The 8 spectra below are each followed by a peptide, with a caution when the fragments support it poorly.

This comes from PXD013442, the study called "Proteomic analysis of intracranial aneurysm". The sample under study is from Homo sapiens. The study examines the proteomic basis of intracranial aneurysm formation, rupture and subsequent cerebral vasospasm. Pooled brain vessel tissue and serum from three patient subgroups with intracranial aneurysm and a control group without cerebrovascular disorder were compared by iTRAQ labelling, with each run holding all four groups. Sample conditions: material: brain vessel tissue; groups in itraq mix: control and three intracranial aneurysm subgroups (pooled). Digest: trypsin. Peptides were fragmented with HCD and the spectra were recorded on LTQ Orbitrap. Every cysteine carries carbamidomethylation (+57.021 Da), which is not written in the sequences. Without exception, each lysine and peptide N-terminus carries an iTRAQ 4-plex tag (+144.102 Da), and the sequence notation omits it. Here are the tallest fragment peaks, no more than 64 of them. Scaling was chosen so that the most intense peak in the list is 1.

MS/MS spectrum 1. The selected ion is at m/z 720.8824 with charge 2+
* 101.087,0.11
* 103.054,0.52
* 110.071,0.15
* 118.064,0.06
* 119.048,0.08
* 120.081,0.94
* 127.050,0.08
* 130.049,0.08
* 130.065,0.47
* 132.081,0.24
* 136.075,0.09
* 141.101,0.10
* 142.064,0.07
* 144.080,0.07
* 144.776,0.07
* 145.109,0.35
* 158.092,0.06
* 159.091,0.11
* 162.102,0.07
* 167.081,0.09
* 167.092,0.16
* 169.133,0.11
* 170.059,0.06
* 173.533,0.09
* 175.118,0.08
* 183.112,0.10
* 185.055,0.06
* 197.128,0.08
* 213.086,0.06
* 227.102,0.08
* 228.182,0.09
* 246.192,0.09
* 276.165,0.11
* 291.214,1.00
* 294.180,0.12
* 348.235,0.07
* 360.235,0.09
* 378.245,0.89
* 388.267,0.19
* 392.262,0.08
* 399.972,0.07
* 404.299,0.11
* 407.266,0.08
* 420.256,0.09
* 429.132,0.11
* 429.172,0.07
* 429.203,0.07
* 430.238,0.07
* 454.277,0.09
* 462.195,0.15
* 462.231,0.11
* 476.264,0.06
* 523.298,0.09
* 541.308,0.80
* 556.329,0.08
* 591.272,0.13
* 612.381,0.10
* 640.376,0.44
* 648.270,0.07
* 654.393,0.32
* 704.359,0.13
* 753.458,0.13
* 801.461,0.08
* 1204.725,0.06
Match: unassigned

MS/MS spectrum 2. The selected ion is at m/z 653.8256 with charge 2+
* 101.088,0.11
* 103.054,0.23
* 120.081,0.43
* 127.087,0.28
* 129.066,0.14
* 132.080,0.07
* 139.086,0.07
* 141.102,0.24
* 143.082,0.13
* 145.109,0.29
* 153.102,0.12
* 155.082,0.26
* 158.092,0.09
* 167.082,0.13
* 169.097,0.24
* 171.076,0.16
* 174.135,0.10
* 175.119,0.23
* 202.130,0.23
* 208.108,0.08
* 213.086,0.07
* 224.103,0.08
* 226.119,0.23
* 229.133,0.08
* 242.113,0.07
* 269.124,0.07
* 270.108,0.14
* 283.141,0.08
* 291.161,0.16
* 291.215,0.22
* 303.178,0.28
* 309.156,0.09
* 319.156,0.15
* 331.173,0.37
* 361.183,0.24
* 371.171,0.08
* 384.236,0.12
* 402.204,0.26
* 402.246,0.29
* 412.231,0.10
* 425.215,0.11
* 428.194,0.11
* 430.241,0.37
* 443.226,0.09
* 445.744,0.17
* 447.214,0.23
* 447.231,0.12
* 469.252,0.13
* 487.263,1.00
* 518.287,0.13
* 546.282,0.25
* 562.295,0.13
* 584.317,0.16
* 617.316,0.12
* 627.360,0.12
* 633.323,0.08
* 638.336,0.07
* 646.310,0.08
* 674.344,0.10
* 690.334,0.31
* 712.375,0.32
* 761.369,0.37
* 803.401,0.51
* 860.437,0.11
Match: not identified

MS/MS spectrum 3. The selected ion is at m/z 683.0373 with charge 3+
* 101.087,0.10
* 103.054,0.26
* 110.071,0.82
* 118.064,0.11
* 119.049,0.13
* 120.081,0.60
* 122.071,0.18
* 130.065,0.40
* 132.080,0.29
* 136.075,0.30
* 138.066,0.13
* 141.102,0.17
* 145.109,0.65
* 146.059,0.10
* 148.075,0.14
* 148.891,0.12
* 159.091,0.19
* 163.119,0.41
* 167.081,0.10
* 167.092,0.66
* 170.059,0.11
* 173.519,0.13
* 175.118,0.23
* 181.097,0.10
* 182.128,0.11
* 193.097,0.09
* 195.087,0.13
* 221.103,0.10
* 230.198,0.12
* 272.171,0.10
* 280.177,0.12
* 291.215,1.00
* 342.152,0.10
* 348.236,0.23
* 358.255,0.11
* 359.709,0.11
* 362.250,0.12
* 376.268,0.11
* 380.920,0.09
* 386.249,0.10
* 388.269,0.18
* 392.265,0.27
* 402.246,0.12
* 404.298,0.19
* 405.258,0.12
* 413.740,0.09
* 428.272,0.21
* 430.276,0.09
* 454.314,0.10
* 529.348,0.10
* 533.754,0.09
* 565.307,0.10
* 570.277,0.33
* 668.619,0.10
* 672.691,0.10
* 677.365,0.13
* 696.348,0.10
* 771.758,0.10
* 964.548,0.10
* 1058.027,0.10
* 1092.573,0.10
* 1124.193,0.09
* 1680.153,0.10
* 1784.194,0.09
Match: unidentified

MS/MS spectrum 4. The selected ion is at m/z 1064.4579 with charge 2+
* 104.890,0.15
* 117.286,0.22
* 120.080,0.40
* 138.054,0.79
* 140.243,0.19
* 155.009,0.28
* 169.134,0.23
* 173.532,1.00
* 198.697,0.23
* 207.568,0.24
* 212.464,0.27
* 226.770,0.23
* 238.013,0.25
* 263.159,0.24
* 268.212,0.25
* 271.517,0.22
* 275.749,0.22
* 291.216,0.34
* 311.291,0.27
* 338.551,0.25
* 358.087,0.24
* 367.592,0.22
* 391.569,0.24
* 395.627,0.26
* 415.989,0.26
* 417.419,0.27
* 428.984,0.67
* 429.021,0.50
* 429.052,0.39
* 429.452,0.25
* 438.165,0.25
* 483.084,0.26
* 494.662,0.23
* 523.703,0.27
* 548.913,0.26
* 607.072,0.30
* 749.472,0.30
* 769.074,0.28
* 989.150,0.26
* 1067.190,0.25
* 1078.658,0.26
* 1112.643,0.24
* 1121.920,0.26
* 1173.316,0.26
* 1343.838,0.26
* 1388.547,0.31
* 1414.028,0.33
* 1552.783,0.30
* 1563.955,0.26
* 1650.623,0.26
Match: no confident match

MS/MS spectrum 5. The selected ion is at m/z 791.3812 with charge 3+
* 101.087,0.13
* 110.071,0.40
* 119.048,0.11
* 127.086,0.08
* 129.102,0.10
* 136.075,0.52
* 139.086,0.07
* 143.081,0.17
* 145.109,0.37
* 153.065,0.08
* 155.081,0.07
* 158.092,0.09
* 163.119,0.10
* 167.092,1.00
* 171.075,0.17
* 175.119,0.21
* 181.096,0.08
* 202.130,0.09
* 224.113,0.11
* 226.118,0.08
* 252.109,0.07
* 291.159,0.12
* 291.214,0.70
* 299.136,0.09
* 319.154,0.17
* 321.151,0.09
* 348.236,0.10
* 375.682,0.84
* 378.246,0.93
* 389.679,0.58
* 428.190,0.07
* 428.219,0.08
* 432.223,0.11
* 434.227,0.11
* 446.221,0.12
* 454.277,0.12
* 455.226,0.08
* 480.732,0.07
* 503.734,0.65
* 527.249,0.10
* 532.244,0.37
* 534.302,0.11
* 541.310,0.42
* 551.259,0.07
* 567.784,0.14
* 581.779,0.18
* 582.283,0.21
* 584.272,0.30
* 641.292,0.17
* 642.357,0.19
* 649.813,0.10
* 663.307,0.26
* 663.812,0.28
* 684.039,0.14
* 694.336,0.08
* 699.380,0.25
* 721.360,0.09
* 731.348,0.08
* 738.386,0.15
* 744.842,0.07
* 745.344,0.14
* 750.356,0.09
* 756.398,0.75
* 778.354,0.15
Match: no reliable match

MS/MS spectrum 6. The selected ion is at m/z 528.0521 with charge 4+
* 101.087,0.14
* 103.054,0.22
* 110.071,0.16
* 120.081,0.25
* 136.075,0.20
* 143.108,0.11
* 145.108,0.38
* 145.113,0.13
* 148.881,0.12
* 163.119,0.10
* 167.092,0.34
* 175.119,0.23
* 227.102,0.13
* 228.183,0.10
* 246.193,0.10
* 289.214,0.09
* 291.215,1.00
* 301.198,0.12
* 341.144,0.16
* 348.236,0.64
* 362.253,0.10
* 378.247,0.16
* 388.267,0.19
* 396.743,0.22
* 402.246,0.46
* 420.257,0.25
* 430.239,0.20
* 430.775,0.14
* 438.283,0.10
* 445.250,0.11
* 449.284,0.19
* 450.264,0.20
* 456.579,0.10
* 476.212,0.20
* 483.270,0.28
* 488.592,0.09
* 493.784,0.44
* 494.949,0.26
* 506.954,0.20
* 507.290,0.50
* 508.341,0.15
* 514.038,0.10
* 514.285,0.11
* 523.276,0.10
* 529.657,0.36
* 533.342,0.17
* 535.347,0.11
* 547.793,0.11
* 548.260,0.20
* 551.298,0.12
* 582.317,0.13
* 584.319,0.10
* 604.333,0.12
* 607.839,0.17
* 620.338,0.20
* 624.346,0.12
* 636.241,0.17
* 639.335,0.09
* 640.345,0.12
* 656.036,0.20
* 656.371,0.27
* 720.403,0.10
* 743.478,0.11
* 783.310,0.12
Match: no peptide assigned

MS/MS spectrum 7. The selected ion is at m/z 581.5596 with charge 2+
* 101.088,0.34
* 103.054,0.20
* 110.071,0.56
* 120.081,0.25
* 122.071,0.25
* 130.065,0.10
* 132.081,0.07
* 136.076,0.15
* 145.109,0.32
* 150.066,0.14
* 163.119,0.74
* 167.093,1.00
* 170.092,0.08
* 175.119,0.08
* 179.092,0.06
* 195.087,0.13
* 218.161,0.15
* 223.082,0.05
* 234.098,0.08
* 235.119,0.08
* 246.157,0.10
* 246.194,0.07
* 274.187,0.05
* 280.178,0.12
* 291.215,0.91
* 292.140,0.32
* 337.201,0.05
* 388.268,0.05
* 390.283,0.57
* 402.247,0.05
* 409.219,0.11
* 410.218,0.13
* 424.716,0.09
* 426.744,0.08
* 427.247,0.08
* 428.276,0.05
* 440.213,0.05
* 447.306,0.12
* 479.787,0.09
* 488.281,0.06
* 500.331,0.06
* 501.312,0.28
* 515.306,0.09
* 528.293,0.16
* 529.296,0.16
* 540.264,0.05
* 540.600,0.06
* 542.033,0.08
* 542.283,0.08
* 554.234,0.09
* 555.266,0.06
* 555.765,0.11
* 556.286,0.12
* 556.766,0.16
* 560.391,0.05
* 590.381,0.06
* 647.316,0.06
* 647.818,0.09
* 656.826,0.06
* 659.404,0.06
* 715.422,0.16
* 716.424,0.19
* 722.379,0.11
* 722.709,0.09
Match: unidentified

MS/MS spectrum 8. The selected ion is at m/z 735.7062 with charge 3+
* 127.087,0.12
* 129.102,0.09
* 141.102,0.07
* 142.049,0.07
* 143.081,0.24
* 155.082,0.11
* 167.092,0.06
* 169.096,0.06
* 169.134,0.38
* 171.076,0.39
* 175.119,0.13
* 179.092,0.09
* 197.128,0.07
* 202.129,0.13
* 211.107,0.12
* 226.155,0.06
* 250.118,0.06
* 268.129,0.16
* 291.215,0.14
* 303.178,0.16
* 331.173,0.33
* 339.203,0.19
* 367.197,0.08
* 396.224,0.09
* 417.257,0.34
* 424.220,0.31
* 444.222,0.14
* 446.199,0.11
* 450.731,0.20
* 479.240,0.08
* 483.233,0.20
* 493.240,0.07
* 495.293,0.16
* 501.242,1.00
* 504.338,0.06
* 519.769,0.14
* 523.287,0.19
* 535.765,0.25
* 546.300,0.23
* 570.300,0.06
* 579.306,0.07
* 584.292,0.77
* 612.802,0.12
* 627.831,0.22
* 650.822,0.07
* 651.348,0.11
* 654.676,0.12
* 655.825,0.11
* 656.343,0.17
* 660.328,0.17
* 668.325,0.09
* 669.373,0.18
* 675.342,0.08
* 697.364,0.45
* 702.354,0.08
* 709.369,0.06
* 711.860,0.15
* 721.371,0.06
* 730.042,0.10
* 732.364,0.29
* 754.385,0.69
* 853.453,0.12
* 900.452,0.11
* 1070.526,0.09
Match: no peptide assigned